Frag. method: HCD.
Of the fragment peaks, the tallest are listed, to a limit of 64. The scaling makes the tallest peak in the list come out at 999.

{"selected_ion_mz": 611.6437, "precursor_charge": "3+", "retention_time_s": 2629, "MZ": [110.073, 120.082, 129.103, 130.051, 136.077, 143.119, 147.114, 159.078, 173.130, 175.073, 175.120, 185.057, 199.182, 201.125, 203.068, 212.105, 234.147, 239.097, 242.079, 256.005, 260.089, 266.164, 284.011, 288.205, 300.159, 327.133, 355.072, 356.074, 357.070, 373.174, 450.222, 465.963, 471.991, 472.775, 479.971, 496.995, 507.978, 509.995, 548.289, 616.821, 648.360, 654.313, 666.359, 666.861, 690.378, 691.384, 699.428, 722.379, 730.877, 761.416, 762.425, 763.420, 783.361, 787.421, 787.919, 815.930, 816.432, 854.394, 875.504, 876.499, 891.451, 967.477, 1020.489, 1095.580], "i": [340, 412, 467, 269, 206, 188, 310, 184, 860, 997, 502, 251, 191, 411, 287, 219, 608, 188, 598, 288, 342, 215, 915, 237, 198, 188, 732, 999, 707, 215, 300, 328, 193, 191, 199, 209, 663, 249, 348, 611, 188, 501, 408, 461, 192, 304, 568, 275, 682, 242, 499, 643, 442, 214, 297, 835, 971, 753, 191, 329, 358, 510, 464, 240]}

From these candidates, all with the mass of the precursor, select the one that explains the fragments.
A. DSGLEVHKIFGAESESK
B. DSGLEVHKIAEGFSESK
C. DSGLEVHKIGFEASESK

Best fit: B

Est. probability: 99%
Annotation: y1+ +K = 147.114 | y2+ +S = 234.147 | y4+ +SE = 450.222 | y6+ +GF = 654.313 | y7+ +E = 783.361 | y8+ +A = 854.394 | y9+ +I = 967.477 | y10+ +K = 1095.580 | y10++ = 548.289 | y11++ +H = 616.821 | y12++ +V = 666.359 | y13++ +E = 730.877 | y14++ +L = 787.421 | y15++ +G = 815.930 | b2+ +DS = 203.068 | b3+ +G = 260.089 | b4+ +L = 373.174 | y1-H2O+ = 129.103 | b2-H2O+ = 185.057 | b3-H2O+ = 242.079 | a2+ = 175.073 | internal-GLE = 300.159 | Imm-H = 110.073 | Imm-F = 120.082 | y12++ iso1 = 666.861 | y14++ iso1 = 787.919 | y15++ iso1 = 816.432